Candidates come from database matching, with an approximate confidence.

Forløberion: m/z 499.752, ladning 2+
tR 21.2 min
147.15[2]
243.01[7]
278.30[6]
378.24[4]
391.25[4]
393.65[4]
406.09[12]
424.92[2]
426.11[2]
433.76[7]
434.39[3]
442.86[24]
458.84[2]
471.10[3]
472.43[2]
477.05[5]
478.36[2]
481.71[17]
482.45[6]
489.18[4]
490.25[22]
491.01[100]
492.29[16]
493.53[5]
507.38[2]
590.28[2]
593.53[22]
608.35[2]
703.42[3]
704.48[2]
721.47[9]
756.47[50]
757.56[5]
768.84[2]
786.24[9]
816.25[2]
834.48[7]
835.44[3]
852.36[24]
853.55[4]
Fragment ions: 147.15 [y1+ +K], 278.30 [y2+ +M], 391.25 [y3+ +L], 492.29 [y4+ +T], 593.53 [y5+ +T], 756.47 [y6+ +Y], 442.86 [y7++ +Q], 243.01 [b3+ +GGQ], 406.09 [b4+ +Y], 507.38 [b5+ +T], 608.35 [b6+ +T], 721.47 [b7+ +L], 852.36 [b8+ +M], 489.18 [b5-H2O+], 490.25 [b5-NH3+], 590.28 [b6-H2O+], 703.42 [b7-H2O+], 834.48 [b8-H2O+], 378.24 [a4+], 491.01 [precursor-H2O++], 757.56 [y6+ isotope], 853.55 [b8+ isotope]
First choice: GGQYTTLMK (0.99)
Theoretical neutral mass: 997.4903 Da; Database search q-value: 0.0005; Neutral mass: 997.489 Da; Residues whose order the peaks leave open: none

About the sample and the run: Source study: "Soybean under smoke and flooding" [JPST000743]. The study asks how plant-derived smoke affects early growth of soybean and its tolerance to flooding. Soybean seedlings were treated with 2000 ppm plant-derived smoke or left untreated, with or without flooding stress, and roots including hypocotyl were analysed by gel-free/label-free proteomics and metabolomics. The digest was prepared with trypsin. MS instrument: LTQ Orbitrap. MS2 resolution: low (0.5 m/z tolerance).